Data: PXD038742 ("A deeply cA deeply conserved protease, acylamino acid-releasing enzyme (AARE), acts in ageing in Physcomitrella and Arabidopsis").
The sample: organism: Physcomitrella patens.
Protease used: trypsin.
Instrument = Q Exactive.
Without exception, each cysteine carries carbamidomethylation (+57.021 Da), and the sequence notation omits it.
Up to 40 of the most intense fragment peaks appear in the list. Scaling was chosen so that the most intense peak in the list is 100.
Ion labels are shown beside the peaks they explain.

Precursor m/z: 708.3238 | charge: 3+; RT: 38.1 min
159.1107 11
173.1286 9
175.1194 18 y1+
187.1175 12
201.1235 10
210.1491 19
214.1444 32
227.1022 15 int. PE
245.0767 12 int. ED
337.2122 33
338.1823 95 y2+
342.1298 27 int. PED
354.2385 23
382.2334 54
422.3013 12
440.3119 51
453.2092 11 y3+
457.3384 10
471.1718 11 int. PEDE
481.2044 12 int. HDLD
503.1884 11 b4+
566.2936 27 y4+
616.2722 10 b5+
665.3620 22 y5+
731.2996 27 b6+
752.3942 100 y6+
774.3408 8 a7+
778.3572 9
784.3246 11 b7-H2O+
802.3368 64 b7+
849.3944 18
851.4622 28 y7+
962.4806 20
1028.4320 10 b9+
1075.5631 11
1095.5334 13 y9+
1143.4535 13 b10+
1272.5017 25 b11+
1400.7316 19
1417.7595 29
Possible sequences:
1) SYHDLDAPEDEVSVIDYR [confident]
Chemical formula: C92H135N23O35; Precursor error: +0.2 ppm; Bond coverage: 13 of 17; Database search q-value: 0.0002; Precursor neutral mass: 2121.950 Da; Order not shown by the fragments: S1-D4, P8-E9